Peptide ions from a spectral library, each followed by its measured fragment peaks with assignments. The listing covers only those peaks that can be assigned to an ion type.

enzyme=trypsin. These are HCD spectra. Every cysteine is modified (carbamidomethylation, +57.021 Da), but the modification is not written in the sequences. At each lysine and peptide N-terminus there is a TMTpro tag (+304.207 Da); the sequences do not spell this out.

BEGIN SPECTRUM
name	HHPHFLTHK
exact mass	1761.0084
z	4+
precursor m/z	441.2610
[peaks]
110.07:100 = Imm-H,
120.08:6 = Imm-F,
207.12:9 = internal HP-CO,
211.12:1 = internal TH-CO,
233.17:2 = internal FL-CO,
235.12:32 = internal HP,
239.11:2 = internal TH,
257.14:4 = internal HF-CO,
261.16:1 = internal FL,
285.13:6 = internal HF,
290.17:3 = b2^2,
294.69:11 = y2^2,
305.21:11 = tag ion,
345.22:4 = y3^2,
362.88:3 = y6^3,
382.19:5 = internal PHF,
398.22:2 = b4-H2O^2,
401.76:1 = y4^2,
407.23:10 = b4^2,
414.28:19 = a1,
451.32:29 = y1,
475.29:4 = y5^2,
480.76:5 = b5^2,
495.27:2 = internal PHFL,
499.27:2 = internal HFLT,
537.30:2 = b6^2,
543.82:4 = y6^2,
551.34:10 = a2,
578.82:4 = b7-H2O^2,
579.33:18 = b2,
588.38:11 = y2,
592.35:3 = y7^2,
689.43:7 = y3,
802.51:4 = y4,
949.58:2 = y5
END SPECTRUM
Estimated probability: 0.99

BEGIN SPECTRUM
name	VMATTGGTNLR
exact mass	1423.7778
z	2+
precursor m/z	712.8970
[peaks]
112.09:9 = Imm-R-NH3,
158.09:15 = y1-NH3,
175.12:82 = y1,
216.10:9 = internal TGG,
271.18:11 = y2-NH3,
288.20:17 = y2,
305.21:50 = tag ion,
376.29:59 = a1,
385.22:20 = y3-NH3,
402.25:8 = y3,
404.28:92 = b1,
535.32:36 = b2,
600.31:7 = y6-NH3,
606.36:31 = b3,
617.34:22 = y6,
689.40:7 = b4-H2O,
703.89:10 = p-H2O^2,
707.41:26 = b4,
718.38:22 = y7,
790.44:7 = b5-H2O,
808.46:13 = b5,
819.43:24 = y8,
865.48:8 = b6,
890.47:41 = y9,
922.50:15 = b7,
1021.51:100 = y10,
1023.55:9 = b8,
1137.59:13 = b9
END SPECTRUM
Estimated probability: 0.99

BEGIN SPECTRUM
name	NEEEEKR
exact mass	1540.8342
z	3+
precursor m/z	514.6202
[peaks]
102.06:41 = Imm-E,
112.09:19 = Imm-R-NH3,
158.09:17 = y1-NH3,
175.12:100 = y1,
304.21:45 = y2^2,
368.74:17 = y3^2,
419.26:30 = b1,
433.26:21 = y4^2,
497.78:16 = y5^2,
520.31:15 = a2,
548.30:47 = b2,
590.39:12 = y2-NH3,
649.35:9 = a3,
677.34:39 = b3,
806.39:27 = b4,
935.43:24 = b5
END SPECTRUM
Estimated probability: 0.99

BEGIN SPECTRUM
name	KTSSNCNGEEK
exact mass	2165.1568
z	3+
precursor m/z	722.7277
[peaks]
305.21:63 = tag ion,
369.26:22 = b1^2,
419.79:14 = b2^2,
451.32:100 = y1,
463.30:13 = b3^2,
506.82:13 = b4^2,
562.35:10 = y2-H2O,
563.84:35 = b5^2,
580.36:63 = y2,
643.85:19 = b6^2,
700.88:34 = b7^2,
709.41:21 = y3,
716.72:14 = p-H2O^3,
717.05:58 = p-NH3^3,
729.39:19 = b8^2,
737.52:26 = b1,
766.43:65 = y4,
793.91:29 = b9^2,
858.43:20 = b10^2,
863.44:9 = y5-NH3,
880.47:30 = y5,
1040.50:18 = y6,
1126.67:13 = b5,
1154.54:14 = y7,
1241.58:14 = y8,
1328.61:14 = y9,
1429.66:28 = y10
END SPECTRUM
Estimated probability: 0.99

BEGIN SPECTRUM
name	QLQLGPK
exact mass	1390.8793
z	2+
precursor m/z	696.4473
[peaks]
242.15:4 = internal LQ,
305.21:30 = tag ion,
405.28:19 = a1,
433.27:88 = b1,
451.32:44 = y1,
518.36:12 = a2,
546.36:46 = b2,
548.37:80 = y2,
587.39:3 = y3-H2O,
605.39:100 = y3,
674.42:90 = b3,
687.94:7 = p-NH3^2,
718.48:49 = y4,
759.51:11 = a4,
787.50:51 = b4,
829.51:14 = y5-NH3,
844.52:34 = b5,
846.54:13 = y5,
959.62:20 = y6
END SPECTRUM
Estimated probability: 0.99

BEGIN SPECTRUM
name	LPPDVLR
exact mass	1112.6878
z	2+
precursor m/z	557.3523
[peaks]
112.09:4 = Imm-R-NH3,
157.11:2 = y1-H2O,
158.09:9 = y1-NH3,
175.12:67 = y1,
185.17:5 = internal VL-CO,
213.09:3 = internal PD,
213.16:4 = internal VL,
271.18:10 = y2-NH3,
288.20:7 = y2,
305.21:22 = tag ion,
310.14:22 = internal PPD,
312.16:5 = internal PDV,
370.24:3 = y3-NH3,
387.27:100 = y3,
390.30:30 = a1,
409.21:21 = internal PPDV,
418.30:89 = b1,
425.24:3 = internal PDVL,
485.27:6 = y4-NH3,
502.30:5 = y4,
515.35:2 = b2,
522.29:16 = internal PPDVL,
582.33:4 = y5-NH3,
599.35:6 = y5,
678.39:3 = y6-H2O,
679.38:36 = y6-NH3,
696.40:68 = y6,
727.43:36 = b4,
826.50:9 = b5
END SPECTRUM
Estimated probability: 0.99